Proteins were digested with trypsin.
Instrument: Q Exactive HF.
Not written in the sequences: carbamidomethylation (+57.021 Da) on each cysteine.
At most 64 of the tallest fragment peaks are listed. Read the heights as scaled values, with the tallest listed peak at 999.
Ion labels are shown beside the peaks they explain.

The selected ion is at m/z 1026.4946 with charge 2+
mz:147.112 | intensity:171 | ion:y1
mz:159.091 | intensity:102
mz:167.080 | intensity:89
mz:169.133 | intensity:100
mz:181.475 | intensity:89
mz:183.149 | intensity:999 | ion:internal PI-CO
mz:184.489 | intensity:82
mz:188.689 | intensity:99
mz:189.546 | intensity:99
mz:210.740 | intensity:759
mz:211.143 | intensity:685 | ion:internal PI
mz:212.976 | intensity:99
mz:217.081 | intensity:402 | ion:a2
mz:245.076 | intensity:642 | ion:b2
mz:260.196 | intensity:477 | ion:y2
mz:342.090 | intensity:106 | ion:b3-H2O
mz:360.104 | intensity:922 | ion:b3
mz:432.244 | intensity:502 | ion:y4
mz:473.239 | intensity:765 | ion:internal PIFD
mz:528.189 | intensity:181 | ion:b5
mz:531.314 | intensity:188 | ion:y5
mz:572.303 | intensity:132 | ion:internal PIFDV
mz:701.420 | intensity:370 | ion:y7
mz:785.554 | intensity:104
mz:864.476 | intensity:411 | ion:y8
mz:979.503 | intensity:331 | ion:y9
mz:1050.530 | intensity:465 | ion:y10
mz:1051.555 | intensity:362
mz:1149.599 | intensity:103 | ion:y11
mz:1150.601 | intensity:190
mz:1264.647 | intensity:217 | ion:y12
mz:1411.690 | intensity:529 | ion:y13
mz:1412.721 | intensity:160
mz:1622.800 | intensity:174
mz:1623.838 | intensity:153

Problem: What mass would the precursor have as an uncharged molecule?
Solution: 2050.975 Da, which is the difference m/z − 1.00728 multiplied by 2.

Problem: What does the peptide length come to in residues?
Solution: 19 residues in total.

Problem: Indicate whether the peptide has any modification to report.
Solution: No modification to report.

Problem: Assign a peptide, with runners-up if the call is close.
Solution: DEDAPIFDVADYGLVGDLK [firm]

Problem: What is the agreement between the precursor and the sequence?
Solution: Error in ppm: +0.6 (calculated m/z 1026.4940).

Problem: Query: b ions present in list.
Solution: b2, b3 and b5.